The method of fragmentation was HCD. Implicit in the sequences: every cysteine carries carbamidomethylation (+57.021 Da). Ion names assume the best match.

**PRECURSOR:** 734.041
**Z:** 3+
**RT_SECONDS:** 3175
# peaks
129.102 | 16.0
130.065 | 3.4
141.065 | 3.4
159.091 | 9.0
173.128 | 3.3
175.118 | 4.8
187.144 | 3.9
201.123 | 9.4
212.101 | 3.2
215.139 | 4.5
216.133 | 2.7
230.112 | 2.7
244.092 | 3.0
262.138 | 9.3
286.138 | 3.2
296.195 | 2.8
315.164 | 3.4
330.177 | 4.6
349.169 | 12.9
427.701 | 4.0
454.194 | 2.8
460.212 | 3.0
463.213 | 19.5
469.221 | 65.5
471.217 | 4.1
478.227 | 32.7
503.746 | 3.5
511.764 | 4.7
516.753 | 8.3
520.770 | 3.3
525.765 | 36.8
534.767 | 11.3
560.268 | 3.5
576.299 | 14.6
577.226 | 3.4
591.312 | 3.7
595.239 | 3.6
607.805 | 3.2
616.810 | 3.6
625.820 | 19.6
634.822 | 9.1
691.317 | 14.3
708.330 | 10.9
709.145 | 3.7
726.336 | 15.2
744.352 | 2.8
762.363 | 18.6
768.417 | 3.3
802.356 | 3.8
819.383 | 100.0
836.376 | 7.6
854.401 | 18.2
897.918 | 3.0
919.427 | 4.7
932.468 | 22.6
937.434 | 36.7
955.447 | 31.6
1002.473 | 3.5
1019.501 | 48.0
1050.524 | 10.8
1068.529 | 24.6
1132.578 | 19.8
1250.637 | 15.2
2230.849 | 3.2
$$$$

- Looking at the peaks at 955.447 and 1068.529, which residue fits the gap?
  The two peaks differ by 113.082; this matches leucine or isoleucine (L/I), residue mass 113.084.

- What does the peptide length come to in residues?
  21 residues.

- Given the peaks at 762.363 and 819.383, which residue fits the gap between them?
  The gap is 57.020, which matches glycine (G), residue mass 57.021.

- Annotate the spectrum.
  262.138 -> y2+ +KD | 349.169 -> y3+ +S | 463.213 -> y4+ +N | 576.299 -> y5+ +I | 691.317 -> y6+ +D | 762.363 -> y7+ +A | 819.383 -> y8+ +G | 932.468 -> y9+ +L | 1019.501 -> y10+ +S | 1132.578 -> y11+ +L | 726.336 -> b7+ | 854.401 -> b8+ +Q | 427.701 -> b8++ | 955.447 -> b9+ +T | 478.227 -> b9++ | 1068.529 -> b10+ +L | 534.767 -> b10++ | 591.312 -> b11++ +L | 634.822 -> b12++ +S | 744.352 -> y7-H2O+ | 802.356 -> y8-NH3+ | 1002.473 -> y10-NH3+ | 595.239 -> b6-H2O+ | 708.330 -> b7-H2O+ | 836.376 -> b8-H2O+ | 937.434 -> b9-H2O+ | 469.221 -> b9-H2O++ | 1050.524 -> b10-H2O+ | 525.765 -> b10-H2O++ | 1250.637 -> b12-H2O+ | 625.820 -> b12-H2O++ | 173.128 -> int LS-CO | 187.144 -> int TI-CO | 201.123 -> int LS | 212.101 -> int QT-H2O | 215.139 -> int TI | 216.133 -> int SK | 230.112 -> int QT | 244.092 -> int GAD | 315.164 -> int INS | 330.177 -> int NSK

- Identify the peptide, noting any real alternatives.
  EGHTSTIQTLLSLGADINSKD
Assignment confidence: high, 99%
Could also be: none

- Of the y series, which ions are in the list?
  y2, y3, y4, y5, y6, y7, y8, y9, y10 and y11.

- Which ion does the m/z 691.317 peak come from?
  m/z: 691.317 | Ion: y6+ | Description: the last 6 residues (DINSKD), charge 1+

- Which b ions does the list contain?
  b7, b8, b9, b10, b11 and b12.

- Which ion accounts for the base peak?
  What appears at m/z 819.383 is y8+, namely the last 8 residues (GADINSKD), charge 1+.